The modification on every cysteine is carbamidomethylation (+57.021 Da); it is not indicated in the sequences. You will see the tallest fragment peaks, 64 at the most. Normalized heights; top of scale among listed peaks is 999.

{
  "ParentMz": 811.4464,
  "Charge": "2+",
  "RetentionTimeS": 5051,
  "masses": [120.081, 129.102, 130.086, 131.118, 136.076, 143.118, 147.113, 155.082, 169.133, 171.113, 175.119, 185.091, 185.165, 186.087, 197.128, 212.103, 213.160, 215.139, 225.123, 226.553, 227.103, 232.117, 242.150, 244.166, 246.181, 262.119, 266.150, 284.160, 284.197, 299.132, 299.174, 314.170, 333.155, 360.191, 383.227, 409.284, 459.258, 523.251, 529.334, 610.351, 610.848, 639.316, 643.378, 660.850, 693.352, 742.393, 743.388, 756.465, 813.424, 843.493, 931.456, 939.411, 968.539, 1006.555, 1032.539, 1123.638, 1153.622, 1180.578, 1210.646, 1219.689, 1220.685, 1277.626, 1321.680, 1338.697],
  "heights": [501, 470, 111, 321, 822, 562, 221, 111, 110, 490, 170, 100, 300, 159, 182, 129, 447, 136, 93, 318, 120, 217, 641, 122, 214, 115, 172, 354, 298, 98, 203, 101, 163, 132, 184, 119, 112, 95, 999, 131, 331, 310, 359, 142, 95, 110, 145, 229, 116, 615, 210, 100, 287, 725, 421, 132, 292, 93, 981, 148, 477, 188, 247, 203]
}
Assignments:
529.334: y5+
1210.646: y11+
136.076: imm Y
1006.555: y9+
242.150: internal IQ
843.493: y8+
143.118: a2+
120.081: imm F
171.113: b2+
129.102: y1-H2O+
643.378: y6+
284.160: internal PSV
284.197: b3+
1153.622: y10+
1321.680: y12-NH3+
756.465: y7+
147.113: y1+
246.181: y2+
299.174: internal IQG
1338.697: y12+
383.227: internal PSVV
266.150: internal PSV-H2O
333.155: internal QGF
186.087: internal QG
660.850: y12-H2O++
212.103: internal NP
130.086: y1-NH3+
185.091: internal PS
299.132: internal NPS
Rank 1: GIIQGFYSLNPSVVK [0.90]
Modified residues: none; Calculated monoisotopic mass: 1620.8875 Da; Backbone bonds with an ion: 11 of 14; Protein's organism: Fervidobacterium pennivorans; Residues whose order the peaks leave open: G1-I2, P11-V13

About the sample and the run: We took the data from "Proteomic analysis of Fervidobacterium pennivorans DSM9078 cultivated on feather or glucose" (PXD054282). Sample organism: Fervidobacterium pennivorans DSM 9078. The sample: strain: DSM 9078; genome: CP003260. Digestion enzyme: trypsin. Instrument = Orbitrap Exploris 480.